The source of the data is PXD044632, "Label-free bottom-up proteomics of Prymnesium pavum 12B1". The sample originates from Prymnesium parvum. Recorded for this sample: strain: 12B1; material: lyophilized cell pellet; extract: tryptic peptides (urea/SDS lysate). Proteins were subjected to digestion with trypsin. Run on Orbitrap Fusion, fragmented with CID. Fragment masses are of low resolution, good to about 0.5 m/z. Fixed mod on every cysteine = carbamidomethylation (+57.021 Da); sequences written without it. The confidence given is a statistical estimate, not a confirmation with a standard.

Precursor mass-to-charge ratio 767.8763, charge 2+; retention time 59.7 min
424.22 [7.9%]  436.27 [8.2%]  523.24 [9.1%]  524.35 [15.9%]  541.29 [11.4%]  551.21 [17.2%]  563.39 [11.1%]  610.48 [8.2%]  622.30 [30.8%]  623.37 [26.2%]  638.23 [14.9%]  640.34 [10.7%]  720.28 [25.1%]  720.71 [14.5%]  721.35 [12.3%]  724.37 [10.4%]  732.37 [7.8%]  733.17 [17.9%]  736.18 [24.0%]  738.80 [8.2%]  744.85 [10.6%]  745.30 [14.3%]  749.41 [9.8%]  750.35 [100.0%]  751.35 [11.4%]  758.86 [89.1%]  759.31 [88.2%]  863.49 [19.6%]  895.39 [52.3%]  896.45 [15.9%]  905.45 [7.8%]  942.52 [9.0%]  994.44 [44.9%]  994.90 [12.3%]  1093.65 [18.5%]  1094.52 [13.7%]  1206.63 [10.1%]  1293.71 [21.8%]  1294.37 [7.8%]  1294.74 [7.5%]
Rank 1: QISIVVEQSDCTR, probability 99%
Error: -5.0 ppm
Backbone bonds with an ion: 8 of 12
Protein match: ACT domain-containing protein (AB1Y20_003357, A0AB34JAN3)
Protein positions: 555-567
Species: Prymnesium parvum
Residues the ladder does not order: Q1-I2, E7-Q8, C11-R13
Fragment assignments:
758.86	prec-H2O^2+
895.39	y7
994.44	y8
622.30	b6-H2O
1293.71	y11
1093.65	y9
551.21	y4
524.35	b5-NH3
896.45	y7 M+1
638.23	y5
1094.52	y9 M+1
541.29	b5
640.34	b6
1206.63	y10
749.41	y6-NH3
523.24	b5-H2O
436.27	y3
424.22	b4-H2O